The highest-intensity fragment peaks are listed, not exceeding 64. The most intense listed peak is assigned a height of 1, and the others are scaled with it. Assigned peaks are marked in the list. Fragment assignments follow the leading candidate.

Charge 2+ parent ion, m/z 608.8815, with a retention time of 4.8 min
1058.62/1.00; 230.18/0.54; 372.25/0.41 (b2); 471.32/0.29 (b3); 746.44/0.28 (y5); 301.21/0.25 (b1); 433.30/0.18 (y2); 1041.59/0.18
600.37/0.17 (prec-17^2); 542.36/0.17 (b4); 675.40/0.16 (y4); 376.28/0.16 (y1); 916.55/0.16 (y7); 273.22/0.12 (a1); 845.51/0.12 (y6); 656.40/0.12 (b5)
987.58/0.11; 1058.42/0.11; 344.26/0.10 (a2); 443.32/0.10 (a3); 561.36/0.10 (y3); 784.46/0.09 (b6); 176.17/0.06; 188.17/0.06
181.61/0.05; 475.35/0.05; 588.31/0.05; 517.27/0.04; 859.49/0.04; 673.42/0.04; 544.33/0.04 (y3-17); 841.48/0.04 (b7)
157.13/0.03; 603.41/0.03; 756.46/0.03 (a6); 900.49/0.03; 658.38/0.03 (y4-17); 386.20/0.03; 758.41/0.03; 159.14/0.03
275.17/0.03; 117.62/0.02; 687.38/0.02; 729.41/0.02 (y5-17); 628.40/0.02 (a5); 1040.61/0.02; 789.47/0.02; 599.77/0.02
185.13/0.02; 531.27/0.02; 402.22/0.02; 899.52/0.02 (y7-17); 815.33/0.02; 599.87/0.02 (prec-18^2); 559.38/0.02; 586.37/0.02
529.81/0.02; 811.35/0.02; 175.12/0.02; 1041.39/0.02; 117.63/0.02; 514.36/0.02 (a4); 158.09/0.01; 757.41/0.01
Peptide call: (+229.16)-AAVANQGK(+229.16)
ID confidence: 99%
Modified residues: a TMT 6/10/11-plex tag on the N-terminus and a TMT 6/10/11-plex tag on K8; Chemical formula: C47[13C]8H95N13[15N]2O15; Cleavages seen: 7 of 7; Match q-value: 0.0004; Source protein: 2,3-bisphosphoglycerate-dependent phosphoglycerate mutase (gpmA, P62709); Protein positions: 241-248; Protein's organism: Escherichia coli; Measured neutral mass: 1215.748 Da; Termini: one end was not made by the enzyme; Order not fixed by the main ion series: none

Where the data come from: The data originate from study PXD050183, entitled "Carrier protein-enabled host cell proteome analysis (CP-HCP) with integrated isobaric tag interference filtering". Origin (species): Escherichia coli. DH5-alpha E. coli grown in LB, lysed, trypsin-digested, TMT-labelled and multiplexed with varying carrier proteome and BSA; analysed on Orbitrap Fusion by data-dependent MS2 or SPS-MS3 with real-time search. Sample conditions: strain: DH5-alpha; material: cell lysate digest; medium: LB broth. Proteins were subjected to digestion with trypsin. Spectra were recorded on Orbitrap Fusion using HCD fragmentation.